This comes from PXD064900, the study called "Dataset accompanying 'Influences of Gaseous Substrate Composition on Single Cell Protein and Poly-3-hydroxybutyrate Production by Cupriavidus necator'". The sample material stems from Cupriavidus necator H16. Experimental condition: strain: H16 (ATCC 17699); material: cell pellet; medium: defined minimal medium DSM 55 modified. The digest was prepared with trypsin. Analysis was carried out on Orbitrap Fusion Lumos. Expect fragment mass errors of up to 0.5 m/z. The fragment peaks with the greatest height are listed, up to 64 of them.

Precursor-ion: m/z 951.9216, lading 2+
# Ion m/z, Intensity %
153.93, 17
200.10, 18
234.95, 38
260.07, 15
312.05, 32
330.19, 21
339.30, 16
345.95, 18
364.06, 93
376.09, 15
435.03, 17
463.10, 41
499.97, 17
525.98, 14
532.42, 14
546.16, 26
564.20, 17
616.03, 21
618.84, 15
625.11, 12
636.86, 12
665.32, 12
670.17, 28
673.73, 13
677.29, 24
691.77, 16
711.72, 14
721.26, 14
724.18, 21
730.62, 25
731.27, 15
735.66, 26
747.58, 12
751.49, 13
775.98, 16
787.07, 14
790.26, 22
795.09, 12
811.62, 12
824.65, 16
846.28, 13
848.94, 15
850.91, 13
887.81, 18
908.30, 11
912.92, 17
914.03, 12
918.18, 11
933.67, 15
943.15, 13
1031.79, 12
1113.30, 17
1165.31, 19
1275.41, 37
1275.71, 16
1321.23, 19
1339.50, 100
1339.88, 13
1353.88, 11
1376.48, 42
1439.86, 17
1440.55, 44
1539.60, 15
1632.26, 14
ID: SM[+15.9949]EVTPEEM[+15.9949]LDDAYLK
Certainty: high
Mods: oxidation on M2 and oxidation on M9
Chemical formula: C80H127N17O32S2
Monoisotopic mass: 1901.8274 Da
Explained intensity: 40%
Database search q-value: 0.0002
Species: Cupriavidus necator
Order taken from the database: P6-E7, E8-L10, D11-Y14, L15-K16
Peak assignments:
- 260.07: y2
- 724.18: y6
- 1113.30: y9
- 1339.50: y11
- 670.17: y11^2
- 1440.55: y12
- 1539.60: y13
- 908.30: y15^2
- 234.95: b2
- 364.06: b3
- 463.10: b4
- 564.20: b5
- 790.26: b7
- 345.95: b3-18
- 546.16: b5-18
- 435.03: a4
- 943.15: parent-18^2